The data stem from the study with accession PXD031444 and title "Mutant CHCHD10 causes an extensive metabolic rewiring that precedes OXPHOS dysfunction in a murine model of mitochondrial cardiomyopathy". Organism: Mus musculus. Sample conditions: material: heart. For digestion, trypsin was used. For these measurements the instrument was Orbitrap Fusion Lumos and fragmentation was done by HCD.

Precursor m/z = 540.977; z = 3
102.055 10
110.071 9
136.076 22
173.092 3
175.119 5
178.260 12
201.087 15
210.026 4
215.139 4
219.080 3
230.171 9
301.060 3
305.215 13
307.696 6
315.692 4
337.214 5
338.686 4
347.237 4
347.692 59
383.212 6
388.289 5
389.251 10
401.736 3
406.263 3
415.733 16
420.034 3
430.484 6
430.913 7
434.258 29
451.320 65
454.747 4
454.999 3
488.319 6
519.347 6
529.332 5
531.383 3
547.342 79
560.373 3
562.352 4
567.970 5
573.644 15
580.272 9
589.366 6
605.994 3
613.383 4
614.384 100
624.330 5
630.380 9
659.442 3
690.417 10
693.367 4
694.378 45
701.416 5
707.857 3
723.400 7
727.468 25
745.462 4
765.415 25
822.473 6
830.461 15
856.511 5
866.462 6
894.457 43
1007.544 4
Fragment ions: immonium E = 102.055, immonium Y = 136.076, int(AE-CO) = 173.092, int(AE) = 201.087, int(M(+15.99)A) = 219.080, cleaved tag = 305.215, y2++ = 307.696, a1+ = 406.263, b1+ = 434.258, y1+ = 451.320, a2+ = 519.347, b2-H2O+ = 529.332, b2+ = 547.342, y2+ = 614.384, b3-CH4SO+ = 630.380, b3+ = 694.378, b4-CH4SO+ = 701.416, y3+ = 727.468, b4+ = 765.415, b5-CH4SO+ = 830.461, y4+ = 856.511, a5+ = 866.462, b5+ = 894.457, b6+ = 1007.544
Sequence: (+304.21)-EIM(+15.99)AEIYK(+304.21), near certain
Modified residues: a TMTpro tag on the N-terminus, oxidation on M3 and a TMTpro tag on K8
Formula: C61[13C]14H123N11[15N]4O21S
Calculated mass: 1619.9090 Da
Share of listed intensity explained: 65%
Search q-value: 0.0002
Protein match: Cathepsin B (Ctsb, P10605)
Protein's organism: Mus musculus
Observed mass: 1619.909 Da